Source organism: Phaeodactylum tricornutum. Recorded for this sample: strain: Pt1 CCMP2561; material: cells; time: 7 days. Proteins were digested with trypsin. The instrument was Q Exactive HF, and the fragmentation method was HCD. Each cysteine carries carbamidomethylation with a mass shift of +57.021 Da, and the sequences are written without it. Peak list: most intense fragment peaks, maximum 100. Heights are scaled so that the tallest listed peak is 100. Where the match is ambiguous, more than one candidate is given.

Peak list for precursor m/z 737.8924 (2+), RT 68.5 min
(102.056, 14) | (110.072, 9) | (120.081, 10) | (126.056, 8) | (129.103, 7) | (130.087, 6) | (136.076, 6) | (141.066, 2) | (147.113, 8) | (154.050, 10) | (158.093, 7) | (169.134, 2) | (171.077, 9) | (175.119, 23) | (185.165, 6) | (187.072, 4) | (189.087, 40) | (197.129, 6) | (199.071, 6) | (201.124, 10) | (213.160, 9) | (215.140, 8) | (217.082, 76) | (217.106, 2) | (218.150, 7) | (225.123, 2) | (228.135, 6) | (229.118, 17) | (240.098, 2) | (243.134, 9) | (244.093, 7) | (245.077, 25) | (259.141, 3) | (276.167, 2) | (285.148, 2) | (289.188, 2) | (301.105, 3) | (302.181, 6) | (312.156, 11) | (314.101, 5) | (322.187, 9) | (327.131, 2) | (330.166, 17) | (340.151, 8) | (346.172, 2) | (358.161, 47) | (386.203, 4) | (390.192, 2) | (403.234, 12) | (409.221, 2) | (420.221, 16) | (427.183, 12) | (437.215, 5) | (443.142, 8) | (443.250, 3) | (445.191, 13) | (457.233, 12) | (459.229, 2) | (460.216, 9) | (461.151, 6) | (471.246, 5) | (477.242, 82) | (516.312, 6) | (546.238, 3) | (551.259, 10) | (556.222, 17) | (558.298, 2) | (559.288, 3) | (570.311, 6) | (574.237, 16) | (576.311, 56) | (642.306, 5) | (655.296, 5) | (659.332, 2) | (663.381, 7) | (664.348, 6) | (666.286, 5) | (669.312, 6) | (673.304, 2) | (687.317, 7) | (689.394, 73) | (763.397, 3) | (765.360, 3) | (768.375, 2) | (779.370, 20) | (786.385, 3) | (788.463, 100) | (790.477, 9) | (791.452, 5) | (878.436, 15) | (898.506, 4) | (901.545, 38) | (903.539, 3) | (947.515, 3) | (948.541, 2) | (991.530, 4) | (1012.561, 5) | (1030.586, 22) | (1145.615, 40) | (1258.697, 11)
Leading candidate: SEIDEIVLVGGSTR, probability 99%
Calculated mass: 1473.7675 Da | Precursor error: +1.9 ppm | Bond coverage: 11 of 13 | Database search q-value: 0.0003 | From protein: BiP (Q41074) | Observed mass: 1473.770 Da | Stretches of unproven order: S1-E2, G11-S12
Peaks accounted for: 788.46 y8; 477.24 y5; 217.08 b2; 689.39 y7; 576.31 y6; 358.16 internal-EID; 189.09 a2; 1145.62 y11; 901.55 y9; 245.08 internal-DE; 175.12 y1; 1030.59 y10; 330.17 b3; 556.22 b5-H2O; 229.12 internal-ID; 420.22 y4; 574.24 b5; 102.06 E immonium; 445.19 b4; 427.18 b4-H2O; 312.16 b3-H2O; 1258.70 y12; 201.12 internal-ID-CO; 460.22 y5-NH3; 213.16 internal-IV; 243.13 internal-EI; 340.15 internal-EID-H2O; 215.14 internal-EI-CO; 687.32 b6; 158.09 y1-NH3; 185.17 internal-IV-CO; 669.31 b6-H2O; 199.07 b2-H2O; 471.25 internal-IDEI; 546.24 a5; 259.14 y2-NH3; 559.29 y6-NH3; 786.39 b7; 346.17 y3-NH3; 558.30 y6-H2O; 276.17 y2; 225.12 internal-EI-H2O; 768.38 b7-H2O; 459.23 y5-H2O